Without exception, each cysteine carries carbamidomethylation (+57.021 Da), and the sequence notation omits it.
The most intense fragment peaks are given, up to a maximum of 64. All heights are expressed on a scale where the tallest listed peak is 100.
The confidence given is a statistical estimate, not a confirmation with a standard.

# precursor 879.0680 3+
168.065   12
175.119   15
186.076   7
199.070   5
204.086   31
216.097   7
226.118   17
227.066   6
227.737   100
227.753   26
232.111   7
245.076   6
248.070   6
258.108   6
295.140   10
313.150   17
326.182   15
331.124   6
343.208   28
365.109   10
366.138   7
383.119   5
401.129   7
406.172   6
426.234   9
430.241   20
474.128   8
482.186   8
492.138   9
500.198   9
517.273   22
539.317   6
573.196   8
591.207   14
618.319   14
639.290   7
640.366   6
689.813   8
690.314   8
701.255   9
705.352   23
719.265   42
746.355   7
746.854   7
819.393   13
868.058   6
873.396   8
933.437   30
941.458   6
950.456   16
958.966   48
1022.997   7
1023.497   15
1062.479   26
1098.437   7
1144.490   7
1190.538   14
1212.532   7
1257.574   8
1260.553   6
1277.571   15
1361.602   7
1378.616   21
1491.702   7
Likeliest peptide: EDSCVQPQSLLTSQENNSTSSPAR
Estimated probability: 0.99
Chemical formula: C104H171N33O45S
Calculated monoisotopic mass: 2634.1828 Da
Precursor mass error: -0.2 ppm
Bond coverage: 17 of 23
Precursor neutral mass: 2634.182 Da
Order not fixed by the main ion series: E1-D2, S3-C4, P7-L10, P22-A23
Ions assigned:
175.12  y1
216.10  internal QS
226.12  internal QP
227.07  b2-H2O
245.08  b2
248.07  internal SC
258.11  internal QE
295.14  internal PQS-H2O
313.15  internal PQS
326.18  y3-NH3
343.21  y3
426.23  internal PQSL
430.24  y4
474.13  b4-H2O
492.14  b4
517.27  y5
539.32  internal PQSLL
573.20  b5-H2O
591.21  b5
618.32  y6
639.29  y12^2
640.37  internal PQSLLT
689.81  y13^2
690.31  y13^2 isotope
701.26  b6-H2O
705.35  y7
719.27  b6
746.36  y14^2
746.85  y14^2 isotope
819.39  y8
873.40  prec-NH3^3
933.44  y9
950.46  y18-NH3^2
958.97  y18^2
1023.00  y19^2
1023.50  y19^2 isotope
1062.48  y10
1144.49  b10
1190.54  y11
1257.57  b11
1260.55  y12-NH3
1277.57  y12
1361.60  y13-NH3
1378.62  y13
1491.70  y14

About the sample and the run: Proteins were cut into peptides with trypsin. Method used for fragmentation: HCD.